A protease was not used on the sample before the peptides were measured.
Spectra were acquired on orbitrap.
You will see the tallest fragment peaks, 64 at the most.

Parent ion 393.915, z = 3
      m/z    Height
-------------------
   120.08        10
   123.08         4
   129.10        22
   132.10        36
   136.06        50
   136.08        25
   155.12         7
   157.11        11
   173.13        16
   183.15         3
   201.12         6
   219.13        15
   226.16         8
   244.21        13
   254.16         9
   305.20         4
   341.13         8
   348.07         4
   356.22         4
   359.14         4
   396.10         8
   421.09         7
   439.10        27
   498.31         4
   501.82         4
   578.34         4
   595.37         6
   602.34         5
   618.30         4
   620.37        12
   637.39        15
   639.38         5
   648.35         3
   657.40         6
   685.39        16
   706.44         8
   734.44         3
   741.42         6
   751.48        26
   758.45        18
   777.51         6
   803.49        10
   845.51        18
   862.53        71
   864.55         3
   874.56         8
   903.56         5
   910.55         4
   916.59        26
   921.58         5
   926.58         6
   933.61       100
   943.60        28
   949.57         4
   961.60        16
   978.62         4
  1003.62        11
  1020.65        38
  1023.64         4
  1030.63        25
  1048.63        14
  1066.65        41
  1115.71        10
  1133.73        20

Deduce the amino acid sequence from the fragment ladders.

The precursor ion at m/z 393.915 carries charge 3+, so its neutral mass is 1178.723 Da.

y ladder (C-terminus first), start = water + proton (19.018):
y1 132.10: +113.08 = L/I
y2 219.13: +87.03 = S
y 926.58: +707.45 = a gap, not read here
y 1023.64: +97.06 = P
Taking the last y ion from MH+ leaves 156.09 = R

b series, read from the N-terminus, starting from a proton (1.007):
b2 254.16: +253.15 = a gap, perhaps P + R
b 637.39: +383.23 = a gap, not read here
b 734.44: +97.05 = P
b 862.53: +128.09 = K
b 961.60: +99.07 = V
b 1048.63: +87.03 = S
From the last b ion to the whole peptide (MH+ - H2O): 113.09 = L/I

These singly charged ions give only part of the sequence: RP{383.23}PKVSL. L is written for L/I.

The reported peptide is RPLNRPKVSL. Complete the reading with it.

383.23 = LNR (calculated 383.228)
Whole peptide: calculated 1178.725 Da, measured 1178.723.

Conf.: confident
Interpreted peaks: 933.61 = a(8), 862.53 = b(7), 1020.65 = a(9), 132.10 = y(1), 943.60 = b(8)-18, 1030.63 = b(9)-18, 845.51 = b(7)-17, 961.60 = b(8), 219.13 = y(2), 637.39 = b(5), 1048.63 = b(9), 620.37 = b(5)-17, 254.16 = b(2), 706.44 = int PLNRPK, 926.58 = y(8), 201.12 = y(2)-18, 1023.64 = y(9), 578.34 = int PLNRP, 734.44 = b(6)